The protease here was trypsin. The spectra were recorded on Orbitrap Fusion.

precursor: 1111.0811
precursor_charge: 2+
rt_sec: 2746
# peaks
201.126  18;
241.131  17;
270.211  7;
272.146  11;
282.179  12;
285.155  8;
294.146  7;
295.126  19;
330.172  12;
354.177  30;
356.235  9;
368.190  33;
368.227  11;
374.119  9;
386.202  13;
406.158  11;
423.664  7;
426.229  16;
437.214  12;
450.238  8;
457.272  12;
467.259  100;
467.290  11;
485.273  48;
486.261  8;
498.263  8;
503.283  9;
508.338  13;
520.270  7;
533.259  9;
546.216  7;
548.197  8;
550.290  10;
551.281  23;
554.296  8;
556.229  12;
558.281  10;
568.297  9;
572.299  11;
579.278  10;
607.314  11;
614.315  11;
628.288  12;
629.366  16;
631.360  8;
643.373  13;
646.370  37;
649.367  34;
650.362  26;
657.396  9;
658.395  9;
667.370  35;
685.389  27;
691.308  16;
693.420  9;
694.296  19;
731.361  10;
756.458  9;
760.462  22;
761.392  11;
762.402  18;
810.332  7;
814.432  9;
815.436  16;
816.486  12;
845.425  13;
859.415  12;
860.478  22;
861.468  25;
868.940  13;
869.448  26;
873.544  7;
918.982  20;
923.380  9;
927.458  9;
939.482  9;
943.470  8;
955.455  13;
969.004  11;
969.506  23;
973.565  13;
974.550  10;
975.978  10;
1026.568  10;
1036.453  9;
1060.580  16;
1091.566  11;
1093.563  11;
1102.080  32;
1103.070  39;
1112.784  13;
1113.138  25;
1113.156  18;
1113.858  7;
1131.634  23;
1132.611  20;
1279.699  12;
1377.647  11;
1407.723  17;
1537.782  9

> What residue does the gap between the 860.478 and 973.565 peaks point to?
Observed difference: 113.087. Matching residue: leucine or isoleucine (L/I). Residue mass: 113.084.

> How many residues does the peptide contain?
The peptide is 20 residues long.

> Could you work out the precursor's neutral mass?
2220.148 Da; that is (m/z − 1.00728) times 2.

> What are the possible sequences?
  GNITVSIEEFASIVDEEIKK [near certain]

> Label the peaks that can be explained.
646.370 = y(5) | 761.392 = y(6) | 860.478 = y(7) | 973.565 = y(8) | 1060.580 = y(9) | 1131.634 = y(10) | 1407.723 = y(12) | 868.940 = y(15)^2 | 969.004 = y(17)^2 | 285.155 = b(3) | 386.202 = b(4) | 485.273 = b(5) | 572.299 = b(6) | 685.389 = b(7) | 814.432 = b(8) | 943.470 = b(9) | 368.190 = b(4)-H2O | 467.259 = b(5)-H2O | 554.296 = b(6)-H2O | 667.370 = b(7)-H2O | 457.272 = a(5) | 1102.080 = p-H2O^2 | 374.119 = int DEE | 406.158 = int EEF | 869.448 = y(15)^2 13C | 969.506 = y(17)^2 13C

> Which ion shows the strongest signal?
The peak at m/z 467.259 belongs to b(5)-H2O, i.e. the first 5 residues (GNITV), charge 1+ after loss of water.

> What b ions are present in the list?
b3, b4, b5, b6, b7, b8 and b9.

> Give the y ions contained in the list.
y5, y6, y7, y8, y9, y10, y12, y15 and y17.